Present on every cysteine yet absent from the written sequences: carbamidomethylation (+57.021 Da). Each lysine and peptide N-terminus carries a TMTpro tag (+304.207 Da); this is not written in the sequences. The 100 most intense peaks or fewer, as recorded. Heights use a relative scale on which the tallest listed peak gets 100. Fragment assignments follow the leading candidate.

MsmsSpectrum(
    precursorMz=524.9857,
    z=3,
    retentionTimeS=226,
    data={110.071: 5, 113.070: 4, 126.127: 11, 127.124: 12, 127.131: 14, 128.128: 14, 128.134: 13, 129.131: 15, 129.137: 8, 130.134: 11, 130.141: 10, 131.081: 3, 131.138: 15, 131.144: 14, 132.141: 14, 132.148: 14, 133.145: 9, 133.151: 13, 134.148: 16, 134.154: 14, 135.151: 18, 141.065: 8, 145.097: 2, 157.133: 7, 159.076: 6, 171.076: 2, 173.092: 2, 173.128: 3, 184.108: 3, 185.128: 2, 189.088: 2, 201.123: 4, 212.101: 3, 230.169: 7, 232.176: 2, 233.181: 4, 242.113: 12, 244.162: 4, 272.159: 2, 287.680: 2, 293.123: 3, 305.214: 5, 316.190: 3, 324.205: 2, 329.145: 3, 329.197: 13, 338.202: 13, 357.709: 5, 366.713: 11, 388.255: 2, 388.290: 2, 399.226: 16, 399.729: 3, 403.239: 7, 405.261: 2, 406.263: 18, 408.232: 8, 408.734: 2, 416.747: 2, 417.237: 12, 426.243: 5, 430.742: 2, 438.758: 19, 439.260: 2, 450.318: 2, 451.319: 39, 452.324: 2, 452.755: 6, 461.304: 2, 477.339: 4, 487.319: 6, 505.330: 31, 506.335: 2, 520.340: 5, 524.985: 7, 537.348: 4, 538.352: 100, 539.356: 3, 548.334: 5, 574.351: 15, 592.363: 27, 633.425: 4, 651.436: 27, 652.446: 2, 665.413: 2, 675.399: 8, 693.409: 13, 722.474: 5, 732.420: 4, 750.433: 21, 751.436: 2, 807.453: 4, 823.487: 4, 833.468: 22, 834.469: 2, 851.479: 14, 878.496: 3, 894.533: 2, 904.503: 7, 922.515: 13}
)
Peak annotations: y1 at 451.319, y2 at 538.352, y3 at 651.436, y4 at 722.474, b1 at 406.263, b2 at 505.330, b3 at 592.363, b4 at 693.409, b5 at 750.433, b6 at 851.479, b7 at 922.515, y2-H2O at 520.340, y3-H2O at 633.425, b2-H2O at 487.319, b3-H2O at 574.351, b4-H2O at 675.399, b5-H2O at 732.420, b6-H2O at 833.468, b7-H2O at 904.503, a2 at 477.339, a4 at 665.413, a6 at 823.487, p^3+ at 524.985, int TG-CO at 131.081, int TG-H2O at 141.065, int TA-CO at 145.097, int AL-CO at 157.133, int TG at 159.076, int ST-H2O at 171.076, int TA at 173.092, int LS-CO at 173.128, int AL at 185.128, int ST at 189.088, int LS at 201.123, int ALS at 272.159, whole tag at 305.214, reporter ion at 126.127, reporter ion at 127.124, reporter ion at 127.131, reporter ion at 128.128, reporter ion at 128.134, reporter ion at 129.131, reporter ion at 129.137, reporter ion at 130.134, reporter ion at 130.141, reporter ion at 131.138, reporter ion at 131.144, reporter ion at 132.141, reporter ion at 132.148, reporter ion at 133.145, reporter ion at 133.151, reporter ion at 134.148, reporter ion at 134.154, reporter ion at 135.151, y1 isotope at 452.324, b2 isotope at 506.335, y2 isotope at 539.356, b5 isotope at 751.436, b6-H2O isotope at 834.469
Potential peptides:
1. TVSTGTALSK: confident, 99%
Molecular formula: C56[13C]14H123N13[15N]4O22
Intensity explained: 76%
Bonds covered: 9 of 9
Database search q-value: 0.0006
Residues the ladder does not order: none

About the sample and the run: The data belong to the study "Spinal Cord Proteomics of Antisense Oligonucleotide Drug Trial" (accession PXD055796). The sample analysed here came from Homo sapiens. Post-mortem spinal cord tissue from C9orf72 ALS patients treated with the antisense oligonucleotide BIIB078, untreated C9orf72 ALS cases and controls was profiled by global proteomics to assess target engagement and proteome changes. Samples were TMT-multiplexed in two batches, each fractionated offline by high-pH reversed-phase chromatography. Sample conditions: run type: fraction series; material: spinal cord tissue; extract: high-pH reversed-phase peptide fraction; fraction: 06. The proteins were cleaved with trypsin. The measurements used Orbitrap Astral as the mass spectrometer and HCD for fragmentation.